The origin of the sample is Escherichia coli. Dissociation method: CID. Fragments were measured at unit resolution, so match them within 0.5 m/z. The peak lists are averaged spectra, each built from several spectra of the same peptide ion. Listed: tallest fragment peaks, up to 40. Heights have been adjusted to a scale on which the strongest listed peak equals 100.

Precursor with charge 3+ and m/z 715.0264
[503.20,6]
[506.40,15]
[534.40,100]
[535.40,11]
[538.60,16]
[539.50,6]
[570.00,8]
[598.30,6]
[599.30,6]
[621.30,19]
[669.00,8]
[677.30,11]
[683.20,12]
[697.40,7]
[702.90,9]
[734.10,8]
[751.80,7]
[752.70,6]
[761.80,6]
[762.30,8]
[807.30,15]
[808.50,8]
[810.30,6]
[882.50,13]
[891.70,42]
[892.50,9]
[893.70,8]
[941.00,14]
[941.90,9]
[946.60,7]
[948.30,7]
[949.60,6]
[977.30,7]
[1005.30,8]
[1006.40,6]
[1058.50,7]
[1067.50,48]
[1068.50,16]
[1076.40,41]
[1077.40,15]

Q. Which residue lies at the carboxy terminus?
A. Residue: arginine (R).

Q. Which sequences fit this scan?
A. YVVPAFTGLGAPYWDPYAR (prob. 99%)

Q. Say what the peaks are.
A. b10(2+) 503.20, y4 506.40, y8(2+) 534.40, b11(2+) 538.60, y9(2+) 570.00, y10(2+) 598.30, y5 621.30, b13(2+) 669.00, b6 677.30, y12(2+) 683.20, y13(2+) 734.10, b14(2+) 761.80, y6 or y14(2+) 807.30, b15-18(2+) 810.30, y16-18(2+) 882.50, y16(2+) 891.70, y17(2+) 941.00, b9 948.30, b17(2+) 949.60, b10 1005.30, b10 iso1 1006.40, b11-18 1058.50, y8 1067.50, y8 iso1 1068.50, b11 1076.40, b11 iso1 1077.40

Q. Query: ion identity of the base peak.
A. Assignment for m/z 534.40: y8(2+), i.e. the last 8 residues (PYWDPYAR), charge 2+.

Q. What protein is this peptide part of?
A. Glycerol kinase (glpK, P0A6F3), residues 344 to 362.

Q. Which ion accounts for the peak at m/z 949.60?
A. m/z 949.60 is assigned as b17(2+), that is, the first 17 residues (YVVPAFTGLGAPYWDPY), charge 2+.

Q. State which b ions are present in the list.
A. b6, b9, b10, b11, b13, b14 and b17.